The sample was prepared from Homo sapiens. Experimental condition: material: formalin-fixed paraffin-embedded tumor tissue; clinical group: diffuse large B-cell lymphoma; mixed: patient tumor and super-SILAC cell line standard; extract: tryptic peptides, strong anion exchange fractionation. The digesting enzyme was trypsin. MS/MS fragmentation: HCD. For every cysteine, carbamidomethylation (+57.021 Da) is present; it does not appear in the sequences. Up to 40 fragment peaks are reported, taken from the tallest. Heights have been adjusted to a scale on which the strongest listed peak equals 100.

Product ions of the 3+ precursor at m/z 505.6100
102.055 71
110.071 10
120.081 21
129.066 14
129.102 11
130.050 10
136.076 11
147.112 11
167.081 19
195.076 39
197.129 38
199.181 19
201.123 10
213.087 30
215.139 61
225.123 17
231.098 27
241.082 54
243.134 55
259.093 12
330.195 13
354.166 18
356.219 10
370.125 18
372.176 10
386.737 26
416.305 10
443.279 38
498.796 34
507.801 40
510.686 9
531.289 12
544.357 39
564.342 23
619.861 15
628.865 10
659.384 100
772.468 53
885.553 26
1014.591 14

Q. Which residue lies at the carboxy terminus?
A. Lysine, symbol K.

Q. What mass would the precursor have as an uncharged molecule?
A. The neutral mass is 1513.808 Da, from (m/z − 1.00728) × 3.

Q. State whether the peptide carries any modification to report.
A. No, nothing to report.

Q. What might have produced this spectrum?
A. EEELELIDQLRK [near certain]

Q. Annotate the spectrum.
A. y5 = 659.384 | a1 = 102.055 | int(EL-CO) = 215.139 | int(EL) = 243.134 | b2-H2O = 241.082 | y6 = 772.468 | y8(2+) = 507.801 | y4 = 544.357 | y7(2+) = 443.279 | y8-H2O(2+) = 498.796 | a2 = 231.098 | y6(2+) = 386.737 | y7 = 885.553 | y9(2+) = 564.342 | b3-H2O = 370.125 | int(EEL-H2O) = 354.166 | int(EL-H2O) = 225.123 | y10-H2O(2+) = 619.861 | y8 = 1014.591 | y5(2+) = 330.195 | b2 = 259.093 | y1-H2O = 129.102 | y1 = 147.112 | int(EEL) = 372.176 | int(LEL) = 356.219 | y10(2+) = 628.865

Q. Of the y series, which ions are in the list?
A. y1, y4, y5, y6, y7, y8, y9 and y10.